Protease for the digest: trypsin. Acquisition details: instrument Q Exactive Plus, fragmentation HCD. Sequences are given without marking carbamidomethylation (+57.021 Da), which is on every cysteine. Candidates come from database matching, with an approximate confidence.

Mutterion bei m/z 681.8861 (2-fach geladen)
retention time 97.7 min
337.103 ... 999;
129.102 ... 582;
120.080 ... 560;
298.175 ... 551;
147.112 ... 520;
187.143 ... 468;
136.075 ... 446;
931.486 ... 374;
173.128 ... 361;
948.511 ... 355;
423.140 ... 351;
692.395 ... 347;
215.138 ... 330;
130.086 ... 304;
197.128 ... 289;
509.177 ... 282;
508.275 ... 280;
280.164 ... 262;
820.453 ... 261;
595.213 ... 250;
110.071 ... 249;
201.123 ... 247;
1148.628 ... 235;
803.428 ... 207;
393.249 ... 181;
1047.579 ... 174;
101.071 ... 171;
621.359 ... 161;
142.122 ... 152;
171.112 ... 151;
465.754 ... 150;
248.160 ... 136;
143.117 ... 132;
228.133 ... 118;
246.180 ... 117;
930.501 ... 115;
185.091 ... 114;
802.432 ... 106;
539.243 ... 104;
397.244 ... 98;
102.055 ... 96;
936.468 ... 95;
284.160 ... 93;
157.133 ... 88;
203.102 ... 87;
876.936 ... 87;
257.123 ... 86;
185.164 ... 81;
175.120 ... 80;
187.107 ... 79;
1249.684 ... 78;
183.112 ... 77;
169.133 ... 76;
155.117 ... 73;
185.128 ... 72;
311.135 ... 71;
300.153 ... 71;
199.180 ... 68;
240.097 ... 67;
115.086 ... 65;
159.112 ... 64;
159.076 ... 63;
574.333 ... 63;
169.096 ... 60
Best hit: ITTVQQAIDFVK (confidence 99%)
Mods: none
Mass error: +1.6 ppm
Neutral mass: 1361.758 Da
Marked peaks: y(1)-H2O+ (129.10); imm(F) (120.08); b(3)-H2O+ (298.18); y(1)+ (147.11); a(2)+ (187.14); y(8)-NH3+ (931.49); internal TV-CO (173.13); y(8)+ (948.51); y(6)+ (692.40); b(2)+ (215.14); y(1)-NH3+ (130.09); b(2)-H2O+ (197.13); y(4)+ (508.28); y(7)+ (820.45); internal TV (201.12); y(10)+ (1148.63); y(7)-NH3+ (803.43); y(3)+ (393.25); y(9)+ (1047.58); imm(Q) (101.07); y(5)+ (621.36); y(8)-H2O++ (465.75); internal VQ (228.13); y(2)+ (246.18); y(8)-H2O+ (930.50); internal TT-H2O (185.09); b(4)-H2O+ (397.24); internal AI-CO (157.13); internal TT (203.10); internal QQ (257.12); y(11)+ (1249.68); internal TV-H2O (183.11); internal AI (185.13); internal AID (300.15)